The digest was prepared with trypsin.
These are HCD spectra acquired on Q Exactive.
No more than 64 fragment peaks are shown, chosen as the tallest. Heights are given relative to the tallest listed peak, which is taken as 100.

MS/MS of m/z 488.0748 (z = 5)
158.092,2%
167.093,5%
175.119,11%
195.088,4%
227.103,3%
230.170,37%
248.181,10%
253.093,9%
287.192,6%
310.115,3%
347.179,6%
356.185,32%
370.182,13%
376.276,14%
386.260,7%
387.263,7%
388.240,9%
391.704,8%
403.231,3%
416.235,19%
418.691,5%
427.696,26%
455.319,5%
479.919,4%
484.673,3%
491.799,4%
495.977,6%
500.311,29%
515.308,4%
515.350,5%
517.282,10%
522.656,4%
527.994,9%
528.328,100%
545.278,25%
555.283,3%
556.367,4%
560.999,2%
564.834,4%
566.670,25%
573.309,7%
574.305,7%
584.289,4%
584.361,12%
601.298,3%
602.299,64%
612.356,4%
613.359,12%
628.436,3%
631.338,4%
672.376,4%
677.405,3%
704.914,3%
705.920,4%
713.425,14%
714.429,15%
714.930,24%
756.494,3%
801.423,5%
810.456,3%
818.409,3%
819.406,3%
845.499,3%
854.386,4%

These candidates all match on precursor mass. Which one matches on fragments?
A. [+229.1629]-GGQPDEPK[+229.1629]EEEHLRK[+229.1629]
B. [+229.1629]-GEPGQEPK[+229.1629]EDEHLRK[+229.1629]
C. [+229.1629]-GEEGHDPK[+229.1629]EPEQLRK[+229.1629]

Option C.

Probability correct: 99%
Matched peaks: y9+++ = 528.328, b4 = 602.299, whole tag = 230.170, y6++ = 500.311, b6++ = 427.696, b3 = 545.278, y10+++ = 566.670, b2 = 416.235, y1 = 376.276, b5++ = 370.182, internal PK[+229.1629]E = 584.361, a3 = 517.282, internal HD = 253.093, a2 = 388.240, y4++ = 387.263, a4 = 574.305, y8+++ = 495.977, b1 = 287.192, b6-H2O++ = 418.691, internal GH-CO = 167.093, internal PK[+229.1629] = 455.319, y2-NH3 = 515.350, b6 = 854.386, b9+++ = 479.919, y6-NH3++ = 491.799, y11+++ = 612.356, internal GH = 195.088, y7++ = 564.834, b4-H2O = 584.289, b11+++ = 555.283, internal PK[+229.1629]EPE = 810.456, y3-NH3 = 628.436, internal EP = 227.103, y4-NH3 = 756.494, internal GHD = 310.115, precursor-NH3^5 = 484.673